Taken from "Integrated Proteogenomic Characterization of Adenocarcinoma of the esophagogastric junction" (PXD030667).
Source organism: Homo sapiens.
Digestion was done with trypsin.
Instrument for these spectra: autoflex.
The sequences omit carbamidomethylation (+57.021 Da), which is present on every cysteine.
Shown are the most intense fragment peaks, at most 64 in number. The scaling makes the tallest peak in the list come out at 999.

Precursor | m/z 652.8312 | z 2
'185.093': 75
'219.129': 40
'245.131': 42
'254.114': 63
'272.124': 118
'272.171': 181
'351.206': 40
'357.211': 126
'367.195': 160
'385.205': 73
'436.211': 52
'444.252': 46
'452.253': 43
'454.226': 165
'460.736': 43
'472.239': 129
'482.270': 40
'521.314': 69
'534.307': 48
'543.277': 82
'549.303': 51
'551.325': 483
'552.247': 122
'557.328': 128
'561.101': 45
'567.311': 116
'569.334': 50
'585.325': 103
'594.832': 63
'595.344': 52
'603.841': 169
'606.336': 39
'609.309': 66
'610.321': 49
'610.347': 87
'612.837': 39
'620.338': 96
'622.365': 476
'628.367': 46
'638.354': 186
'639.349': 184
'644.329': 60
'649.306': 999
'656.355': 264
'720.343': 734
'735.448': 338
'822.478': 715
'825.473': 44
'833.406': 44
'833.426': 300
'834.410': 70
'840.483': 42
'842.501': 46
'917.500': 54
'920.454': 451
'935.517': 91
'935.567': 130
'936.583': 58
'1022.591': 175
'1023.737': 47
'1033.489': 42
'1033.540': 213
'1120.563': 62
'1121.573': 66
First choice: SPSLSLAPLS[Phospho]PR - 99%
Chemical formula: C54H94N15O20P
Calculated monoisotopic mass: 1303.6537 Da
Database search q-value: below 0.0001
Protein match: Connector enhancer of kinase suppressor of ras 1 (CNKSR1, Q969H4)
Order not shown by the fragments: L9-S10, P11-R12
Fragment matches: 185.093 b2, 254.114 b3-H2O, 272.124 b3, 272.171 y2, 357.211 a4, 367.195 b4-H2O, 385.205 b4, 454.226 b5-H2O, 460.736 y8(2+), 472.239 b5, 551.325 y5-H3PO4, 552.247 y4, 557.328 a6, 567.311 b6-H2O, 585.325 b6, 603.841 parent-H3PO4(2+), 609.309 y11(2+), 622.365 y6-H3PO4, 628.367 a7, 638.354 b7-H2O, 644.329 parent-NH3(2+), 649.306 y5, 656.355 b7, 720.343 y6, 735.448 y7-H3PO4, 822.478 y8-H3PO4, 833.426 y7, 920.454 y8, 935.517 b10-H3PO4, 935.567 y9-H3PO4, 1022.591 y10-H3PO4, 1033.489 b10, 1033.540 y9, 1120.563 y10, 1121.573 y10 M+1